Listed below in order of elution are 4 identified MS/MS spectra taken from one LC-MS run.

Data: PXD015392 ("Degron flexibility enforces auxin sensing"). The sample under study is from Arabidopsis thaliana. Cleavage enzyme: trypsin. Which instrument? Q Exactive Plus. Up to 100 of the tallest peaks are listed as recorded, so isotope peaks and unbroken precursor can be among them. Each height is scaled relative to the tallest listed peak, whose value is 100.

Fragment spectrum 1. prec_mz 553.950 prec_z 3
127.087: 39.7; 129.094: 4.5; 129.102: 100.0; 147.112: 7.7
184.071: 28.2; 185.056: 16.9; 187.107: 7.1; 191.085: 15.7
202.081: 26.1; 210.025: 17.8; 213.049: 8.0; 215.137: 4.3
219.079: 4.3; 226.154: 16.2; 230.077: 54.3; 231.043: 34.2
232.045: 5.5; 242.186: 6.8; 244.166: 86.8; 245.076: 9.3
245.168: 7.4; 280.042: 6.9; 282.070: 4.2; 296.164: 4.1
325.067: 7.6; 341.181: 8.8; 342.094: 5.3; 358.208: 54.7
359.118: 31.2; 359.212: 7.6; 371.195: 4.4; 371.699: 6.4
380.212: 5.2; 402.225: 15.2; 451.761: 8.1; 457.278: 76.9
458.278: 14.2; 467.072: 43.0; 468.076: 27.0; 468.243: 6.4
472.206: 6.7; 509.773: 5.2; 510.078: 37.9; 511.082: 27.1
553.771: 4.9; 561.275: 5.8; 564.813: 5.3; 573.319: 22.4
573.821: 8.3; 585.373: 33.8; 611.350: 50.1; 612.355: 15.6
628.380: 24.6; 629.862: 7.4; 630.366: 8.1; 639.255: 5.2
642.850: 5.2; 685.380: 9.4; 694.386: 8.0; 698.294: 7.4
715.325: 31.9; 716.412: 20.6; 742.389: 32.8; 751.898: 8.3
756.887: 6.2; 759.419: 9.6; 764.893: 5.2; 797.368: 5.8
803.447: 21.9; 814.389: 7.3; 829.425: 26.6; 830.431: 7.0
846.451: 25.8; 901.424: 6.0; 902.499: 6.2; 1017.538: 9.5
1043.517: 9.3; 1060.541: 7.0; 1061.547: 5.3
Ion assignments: 129.102: y1-H2O, 147.112: y1, 187.107: internal VS, 191.085: internal SM-CO, 202.081: a2, 213.049: b2-NH3, 219.079: internal SM, 226.154: y2-H2O, 230.077: b2, 242.186: internal LK, 244.166: y2, 245.076: internal DE, 245.168: y2 M+1, 341.181: y3-NH3, 342.094: b3-NH3, 358.208: y3, 359.118: b3, 359.212: y3 M+1, 371.699: y6-NH3 2+, 380.212: y6 2+, 457.278: y4, 458.278: y4 M+1, 472.206: b4, 611.350: y5-NH3, 612.355: y5-NH3 M+1, 628.380: y5, 642.850: y11-NH3 2+, 698.294: b6-NH3, 715.325: b6, 742.389: y6-NH3, 759.419: y6, 764.893: y13-NH3 2+, 797.368: b7-NH3, 814.389: b7, 829.425: y7-NH3, 830.431: y7-NH3 M+1, 846.451: y7, 901.424: b8, 1043.517: y9-NH3, 1060.541: y9, 1061.547: y9 M+1
Candidates, best first:
  NDELKDVSMK[Carbamyl]VNPK, probability 90%
PTMs: carbamylation on K10; Source protein: Auxin-responsive protein IAA12 (IAA12, Q38830)

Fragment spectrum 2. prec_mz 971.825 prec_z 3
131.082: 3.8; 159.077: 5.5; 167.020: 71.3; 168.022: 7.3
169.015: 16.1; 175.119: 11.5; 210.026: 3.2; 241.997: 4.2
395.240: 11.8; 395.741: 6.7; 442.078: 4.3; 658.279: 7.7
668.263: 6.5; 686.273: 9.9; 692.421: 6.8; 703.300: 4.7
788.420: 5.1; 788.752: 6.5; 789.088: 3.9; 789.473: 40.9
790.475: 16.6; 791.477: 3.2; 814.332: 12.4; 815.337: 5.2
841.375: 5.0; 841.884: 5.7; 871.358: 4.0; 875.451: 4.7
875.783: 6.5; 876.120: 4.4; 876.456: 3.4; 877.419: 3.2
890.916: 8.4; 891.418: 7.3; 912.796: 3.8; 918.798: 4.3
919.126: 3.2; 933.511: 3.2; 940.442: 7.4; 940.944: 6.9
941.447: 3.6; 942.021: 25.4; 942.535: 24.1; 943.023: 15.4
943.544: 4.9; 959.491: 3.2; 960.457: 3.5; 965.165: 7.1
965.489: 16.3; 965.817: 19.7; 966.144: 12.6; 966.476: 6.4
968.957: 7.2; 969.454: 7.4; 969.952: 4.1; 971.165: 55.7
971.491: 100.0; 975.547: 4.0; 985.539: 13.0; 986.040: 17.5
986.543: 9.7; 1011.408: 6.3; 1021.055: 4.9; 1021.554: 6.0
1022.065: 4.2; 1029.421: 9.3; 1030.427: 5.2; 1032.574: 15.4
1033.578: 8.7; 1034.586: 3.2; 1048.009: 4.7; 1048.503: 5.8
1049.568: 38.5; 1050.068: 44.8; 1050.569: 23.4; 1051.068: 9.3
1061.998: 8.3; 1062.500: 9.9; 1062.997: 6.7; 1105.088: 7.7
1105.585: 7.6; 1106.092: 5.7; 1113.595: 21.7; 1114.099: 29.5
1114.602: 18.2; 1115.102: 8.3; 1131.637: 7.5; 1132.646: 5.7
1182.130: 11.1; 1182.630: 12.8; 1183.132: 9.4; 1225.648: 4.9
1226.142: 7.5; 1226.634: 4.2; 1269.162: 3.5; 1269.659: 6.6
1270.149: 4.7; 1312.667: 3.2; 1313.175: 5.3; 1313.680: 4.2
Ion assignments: 131.082: a2, 159.077: b2, 175.119: y1, 395.240: y7 2+, 395.741: y7 2+ M+1, 658.279: a7, 668.263: b7-H2O, 686.273: b7, 692.421: y6, 789.473: y7, 790.475: y7 M+1, 791.477: y7 M+2, 814.332: b8, 815.337: b8 M+1, 841.375: b17 2+, 841.884: b17 2+ M+1, 871.358: b9, 875.451: y25 3+, 875.783: y25 3+ M+1, 876.120: y25 3+ M+2, 876.456: y25 3+ M+3, 890.916: b18 2+, 891.418: b18 2+ M+1, 933.511: y17-NH3 2+, 940.442: b19 2+, 940.944: b19 2+ M+1, 941.447: b19 2+ M+2, 942.021: y17 2+, 960.457: b20-NH3 2+, 965.165: precursor-H2O 3+, 965.489: precursor-NH3 3+, 965.817: precursor-NH3 3+ M+1, 966.144: precursor-NH3 3+ M+2, 966.476: precursor-NH3 3+ M+3, 968.957: b20 2+, 969.454: b20 2+ M+1, 969.952: b20 2+ M+2, 975.547: y8, 985.539: y18 2+, 986.040: y18 2+ M+1, 986.543: y18 2+ M+2, 1011.408: b11-H2O, 1021.055: y19 2+, 1021.554: y19 2+ M+1, 1029.421: b11, 1030.427: b11 M+1, 1032.574: y9, 1033.578: y9 M+1, 1034.586: y9 M+2, 1049.568: y20 2+, 1050.068: y20 2+ M+1, 1050.569: y20 2+ M+2, 1051.068: y20 2+ M+3, 1061.998: b21 2+, 1062.500: b21 2+ M+1, 1062.997: b21 2+ M+2, 1105.088: y21-NH3 2+, 1105.585: y21-NH3 2+ M+1, 1106.092: y21-NH3 2+ M+2, 1113.595: y21 2+, 1114.099: y21 2+ M+1, 1114.602: y21 2+ M+2, 1115.102: y21 2+ M+3, 1131.637: y10, 1132.646: y10 M+1, 1182.130: y22 2+, 1182.630: y22 2+ M+1, 1183.132: y22 2+ M+2, 1225.648: y23 2+, 1226.142: y23 2+ M+1, 1226.634: y23 2+ M+2, 1269.162: y24 2+, 1269.659: y24 2+ M+1, 1312.667: y25 2+, 1313.175: y25 2+ M+1, 1313.680: y25 2+ M+2
Candidates, best first:
  SAESSSHQGASPPRSSQVVGWPPIGLHR as its M+2 isotope, probability 99%
PTMs: none

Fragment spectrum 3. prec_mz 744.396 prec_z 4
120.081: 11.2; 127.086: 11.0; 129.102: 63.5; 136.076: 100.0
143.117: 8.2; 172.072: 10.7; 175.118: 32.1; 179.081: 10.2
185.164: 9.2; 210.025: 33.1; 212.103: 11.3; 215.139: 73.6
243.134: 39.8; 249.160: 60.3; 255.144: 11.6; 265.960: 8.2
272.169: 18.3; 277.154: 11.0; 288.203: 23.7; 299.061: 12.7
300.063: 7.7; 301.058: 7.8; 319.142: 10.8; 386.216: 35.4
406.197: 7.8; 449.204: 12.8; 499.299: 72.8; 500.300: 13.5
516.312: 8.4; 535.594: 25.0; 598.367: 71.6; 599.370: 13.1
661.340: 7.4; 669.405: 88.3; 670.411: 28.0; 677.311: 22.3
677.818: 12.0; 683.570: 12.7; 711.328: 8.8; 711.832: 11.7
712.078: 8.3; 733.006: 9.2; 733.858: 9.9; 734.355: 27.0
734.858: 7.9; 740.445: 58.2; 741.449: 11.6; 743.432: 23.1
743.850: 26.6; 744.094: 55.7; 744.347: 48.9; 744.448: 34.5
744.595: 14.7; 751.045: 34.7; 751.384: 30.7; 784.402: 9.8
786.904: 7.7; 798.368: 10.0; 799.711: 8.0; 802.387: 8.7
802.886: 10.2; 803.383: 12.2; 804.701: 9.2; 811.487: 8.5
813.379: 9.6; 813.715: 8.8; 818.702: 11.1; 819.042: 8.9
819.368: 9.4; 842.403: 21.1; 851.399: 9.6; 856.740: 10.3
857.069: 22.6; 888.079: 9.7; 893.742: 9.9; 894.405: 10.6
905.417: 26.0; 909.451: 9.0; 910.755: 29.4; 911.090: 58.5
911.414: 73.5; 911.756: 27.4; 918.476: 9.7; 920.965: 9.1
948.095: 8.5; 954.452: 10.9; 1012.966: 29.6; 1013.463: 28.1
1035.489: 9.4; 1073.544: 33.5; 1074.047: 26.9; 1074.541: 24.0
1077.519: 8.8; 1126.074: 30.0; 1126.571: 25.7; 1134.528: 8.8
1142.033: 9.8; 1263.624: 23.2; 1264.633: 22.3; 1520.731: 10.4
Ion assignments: 120.081: imm(F), 172.072: b1, 175.118: y1, 255.144: y2-NH3, 272.169: y2, 319.142: b2, 386.216: y3, 499.299: y4, 500.300: y4 M+1, 598.367: y5, 599.370: y5 M+1, 669.405: y6, 670.411: y6 M+1, 740.445: y7, 741.449: y7 M+1, 811.487: y8, 909.451: b15-H2O 2+, 918.476: b15 2+, 1073.544: b19-H2O 2+, 1074.047: b19-H2O 2+ M+1, 1074.541: b19-H2O 2+ M+2, 1263.624: b9, 1264.633: b9 M+1
Candidates, best first:
  [Carbamyl]-QFLFRDWNIGQAKSTVAASAAAVINPR, probability 90%
PTMs: carbamylation on the N-terminus

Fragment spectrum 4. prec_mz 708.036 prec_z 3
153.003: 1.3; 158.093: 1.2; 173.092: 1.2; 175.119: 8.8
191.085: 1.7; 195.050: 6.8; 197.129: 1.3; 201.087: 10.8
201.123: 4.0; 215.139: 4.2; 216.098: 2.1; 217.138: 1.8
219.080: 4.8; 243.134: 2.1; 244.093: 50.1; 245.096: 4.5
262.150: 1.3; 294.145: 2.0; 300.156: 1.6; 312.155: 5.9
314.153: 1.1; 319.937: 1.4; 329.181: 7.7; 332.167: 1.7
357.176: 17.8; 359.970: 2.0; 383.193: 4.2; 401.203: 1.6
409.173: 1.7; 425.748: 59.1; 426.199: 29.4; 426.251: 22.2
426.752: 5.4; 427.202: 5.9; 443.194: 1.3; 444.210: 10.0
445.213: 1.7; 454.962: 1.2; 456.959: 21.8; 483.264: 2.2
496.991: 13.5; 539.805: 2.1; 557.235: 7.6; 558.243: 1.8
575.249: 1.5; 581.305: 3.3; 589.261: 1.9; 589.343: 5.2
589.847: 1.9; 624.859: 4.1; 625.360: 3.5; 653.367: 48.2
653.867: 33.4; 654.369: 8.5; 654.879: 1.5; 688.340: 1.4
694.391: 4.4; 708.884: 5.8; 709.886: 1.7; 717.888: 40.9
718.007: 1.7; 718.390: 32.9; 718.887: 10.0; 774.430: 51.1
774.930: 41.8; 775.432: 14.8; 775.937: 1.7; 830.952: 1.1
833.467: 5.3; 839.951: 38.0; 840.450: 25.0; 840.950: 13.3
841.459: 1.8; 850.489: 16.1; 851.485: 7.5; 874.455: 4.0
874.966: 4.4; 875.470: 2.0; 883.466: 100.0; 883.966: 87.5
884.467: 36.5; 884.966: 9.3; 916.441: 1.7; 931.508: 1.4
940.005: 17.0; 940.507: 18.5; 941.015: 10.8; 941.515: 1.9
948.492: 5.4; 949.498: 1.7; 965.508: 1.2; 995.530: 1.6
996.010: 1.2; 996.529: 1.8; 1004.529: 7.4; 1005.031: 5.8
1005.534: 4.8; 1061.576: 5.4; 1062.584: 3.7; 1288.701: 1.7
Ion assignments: 158.093: y1-NH3, 175.119: y1, 191.085: internal SM-CO, 201.123: internal IS, 215.139: internal EI-CO, 216.098: a2, 219.080: internal SM, 243.134: internal EI, 244.093: b2, 245.096: b2 M+1, 262.150: y2, 300.156: internal LEG, 329.181: a3, 357.176: b3, 425.748: y7 2+, 426.199: b4-H2O, 426.251: y7 2+ M+1, 426.752: y7 2+ M+2, 427.202: b4-H2O M+1, 444.210: b4, 445.213: b4 M+1, 483.264: y8 2+, 539.805: y9 2+, 557.235: b5-H2O, 558.243: b5-H2O M+1, 575.249: b5, 581.305: y5, 589.343: y10 2+, 589.847: y10 2+ M+1, 624.859: y11 2+, 625.360: y11 2+ M+1, 653.367: y12 2+, 653.867: y12 2+ M+1, 654.369: y12 2+ M+2, 688.340: b6, 717.888: y13 2+, 718.390: y13 2+ M+1, 718.887: y13 2+ M+2, 774.430: y14 2+, 774.930: y14 2+ M+1, 775.432: y14 2+ M+2, 775.937: y14 2+ M+3, 830.952: y15-H2O 2+, 833.467: y7-NH3, 839.951: y15 2+, 840.450: y15 2+ M+1, 840.950: y15 2+ M+2, 841.459: y15 2+ M+3, 850.489: y7, 851.485: y7 M+1, 874.455: y16-H2O 2+, 883.466: y16 2+, 883.966: y16 2+ M+1, 884.467: y16 2+ M+2, 884.966: y16 2+ M+3, 940.005: y17 2+, 940.507: y17 2+ M+1, 941.015: y17 2+ M+2, 941.515: y17 2+ M+3, 948.492: y8-NH3, 949.498: y8-NH3 M+1, 965.508: y8, 995.530: y18-H2O 2+, 996.010: y18-NH3 2+, 1004.529: y18 2+, 1005.031: y18 2+ M+1, 1005.534: y18 2+ M+2, 1061.576: y9-NH3, 1062.584: y9-NH3 M+1, 1288.701: y12-NH3
Candidates, best first:
  [Carbamyl]-AEISMLEGAVLDIRYGVSR, probability 90%
PTMs: carbamylation on the N-terminus; Source protein: Glutathione S-transferase class-mu 26 kDa isozyme (P08515)